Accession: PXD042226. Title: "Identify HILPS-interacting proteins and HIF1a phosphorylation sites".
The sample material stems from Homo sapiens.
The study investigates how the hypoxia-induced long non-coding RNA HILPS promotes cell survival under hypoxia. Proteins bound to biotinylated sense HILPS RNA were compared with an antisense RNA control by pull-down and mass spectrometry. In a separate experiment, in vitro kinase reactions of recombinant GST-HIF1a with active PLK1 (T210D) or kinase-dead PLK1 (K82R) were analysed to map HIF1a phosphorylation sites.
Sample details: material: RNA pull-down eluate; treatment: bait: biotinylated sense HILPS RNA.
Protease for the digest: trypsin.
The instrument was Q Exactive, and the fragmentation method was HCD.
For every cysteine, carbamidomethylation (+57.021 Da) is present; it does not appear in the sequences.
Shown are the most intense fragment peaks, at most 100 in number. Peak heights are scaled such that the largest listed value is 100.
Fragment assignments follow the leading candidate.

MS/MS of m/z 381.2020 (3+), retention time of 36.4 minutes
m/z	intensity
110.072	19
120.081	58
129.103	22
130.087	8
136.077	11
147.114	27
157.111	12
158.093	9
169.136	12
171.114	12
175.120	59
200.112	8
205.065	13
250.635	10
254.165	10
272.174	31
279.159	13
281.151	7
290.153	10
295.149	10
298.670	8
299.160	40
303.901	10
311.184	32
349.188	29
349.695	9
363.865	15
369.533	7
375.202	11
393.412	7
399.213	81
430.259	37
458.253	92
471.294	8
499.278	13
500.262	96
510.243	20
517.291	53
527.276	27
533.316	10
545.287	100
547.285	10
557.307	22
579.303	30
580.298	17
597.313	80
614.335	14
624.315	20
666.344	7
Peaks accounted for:
175.12 y1
399.21 y3
200.11 y3(2+)
500.26 y4
250.64 y4(2+)
597.31 y5
299.16 y5(2+)
254.17 b2
311.18 b3
458.25 b4
545.29 b5
157.11 y1-18
158.09 y1-17
295.15 y2-17
579.30 y5-18
290.15 y5-18(2+)
666.34 y6-18
527.28 b5-18
430.26 a4
517.29 a5
375.20 parent-18(3+)
110.07 H immonium
120.08 F immonium
Hits:
  RPGFSPTSHR (99%)
Modified residues: none
Calculated monoisotopic mass: 1140.5788 Da
Explained intensity: 70%
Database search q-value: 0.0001
Protein match: General transcription factor 3C polypeptide 2 (GTF3C2, Q8WUA4)
Residues: 897-906
Organism: Homo sapiens
Observed mass: 1140.584 Da
Order taken from the database: R1-P2, S8-H9